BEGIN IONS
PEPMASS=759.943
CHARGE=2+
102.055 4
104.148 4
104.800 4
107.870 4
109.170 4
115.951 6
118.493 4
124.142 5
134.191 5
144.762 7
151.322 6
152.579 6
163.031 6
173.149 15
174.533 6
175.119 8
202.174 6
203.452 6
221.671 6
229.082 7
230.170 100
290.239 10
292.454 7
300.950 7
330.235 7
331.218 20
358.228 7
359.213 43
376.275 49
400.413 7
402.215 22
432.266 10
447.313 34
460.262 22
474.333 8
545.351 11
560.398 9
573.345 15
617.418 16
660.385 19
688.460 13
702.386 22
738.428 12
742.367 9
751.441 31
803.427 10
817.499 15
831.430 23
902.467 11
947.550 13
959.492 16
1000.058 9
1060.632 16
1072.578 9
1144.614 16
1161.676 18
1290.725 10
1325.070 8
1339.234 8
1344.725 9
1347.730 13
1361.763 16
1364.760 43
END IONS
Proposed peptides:
* (tmt)-ETLEEAGLAK(tmt), probability 0.99
Share of listed intensity explained: 50%; Backbone bonds with an ion: 9 of 9; Neutral mass: 1517.871 Da
Peak assignments:
- 376.28: y1 +K(tmt)
- 447.31: y2 +A
- 560.40: y3 +L
- 617.42: y4 +G
- 688.46: y5 +A
- 817.50: y6 +E
- 359.21: b1 +(tmt)-E
- 460.26: b2 +T
- 573.35: b3 +L
- 702.39: b4 +E
- 831.43: b5 +E
- 902.47: b6 +A
- 959.49: b7 +G
- 1072.58: b8 +L
- 331.22: a1
- 432.27: a2
- 545.35: a3
- 102.06: E immonium
- 230.17: whole tag

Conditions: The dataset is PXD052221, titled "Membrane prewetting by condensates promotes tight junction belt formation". Organism of origin: Canis lupus familiaris. Sample conditions: strain: MDCK-II. Proteolysis was carried out with trypsin. Mass spectrometer: Orbitrap Fusion Lumos.